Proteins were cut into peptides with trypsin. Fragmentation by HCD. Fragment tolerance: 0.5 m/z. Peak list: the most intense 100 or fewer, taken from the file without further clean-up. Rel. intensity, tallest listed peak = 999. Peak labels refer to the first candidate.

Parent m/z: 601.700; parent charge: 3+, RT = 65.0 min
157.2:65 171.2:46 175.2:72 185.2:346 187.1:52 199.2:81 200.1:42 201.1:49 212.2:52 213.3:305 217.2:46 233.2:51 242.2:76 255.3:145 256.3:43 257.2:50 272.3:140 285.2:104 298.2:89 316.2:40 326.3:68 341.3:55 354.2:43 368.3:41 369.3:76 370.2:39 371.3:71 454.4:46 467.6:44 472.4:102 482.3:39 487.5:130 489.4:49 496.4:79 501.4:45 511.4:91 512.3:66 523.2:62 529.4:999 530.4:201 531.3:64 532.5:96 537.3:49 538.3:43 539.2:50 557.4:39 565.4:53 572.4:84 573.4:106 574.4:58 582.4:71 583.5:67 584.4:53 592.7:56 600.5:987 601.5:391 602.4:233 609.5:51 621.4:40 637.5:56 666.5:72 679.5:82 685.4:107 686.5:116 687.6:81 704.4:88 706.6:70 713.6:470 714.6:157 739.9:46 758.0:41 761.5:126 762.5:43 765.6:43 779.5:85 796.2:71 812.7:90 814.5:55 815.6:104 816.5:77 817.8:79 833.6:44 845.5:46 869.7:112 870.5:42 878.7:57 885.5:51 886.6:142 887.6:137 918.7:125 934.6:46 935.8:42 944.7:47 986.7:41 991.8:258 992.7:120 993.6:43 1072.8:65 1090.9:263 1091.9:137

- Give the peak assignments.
  175.2 y1 +R
272.3 y2 +P
371.3 y3 +V
472.4 y4 +T
529.4 y5 +G
713.6 y7 +IA
812.7 y8 +V
869.7 y9 +G
796.2 y17++
213.3 b2 +VL
326.3 b3 +L
679.5 b7
833.6 b9 +PG
934.6 b10 +T
991.8 b11 +G
496.4 b11++
1090.9 b12 +V
255.3 y2-NH3
511.4 y5-H2O
185.2 a2
487.5 b11-H2O++ or y16-H2O+++
530.4 y5 iso1
714.6 y7 iso1
870.5 y9 iso1
992.7 b11 iso1
1091.9 b12 iso1

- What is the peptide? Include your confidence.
  VLLKPAGPGTGVIAGTVPR
Confidence in the match: very high
Other possibilities: none close

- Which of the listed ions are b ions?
  b2, b3, b7, b9, b10, b11 and b12.

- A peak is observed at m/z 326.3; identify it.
  The ion observed at m/z 326.3 is b3. It represents the first 3 residues (VLL), charge 1+.

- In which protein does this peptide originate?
  Small ribosomal subunit protein uS5 (rpsE, Q9RSL1), residues 100 to 118.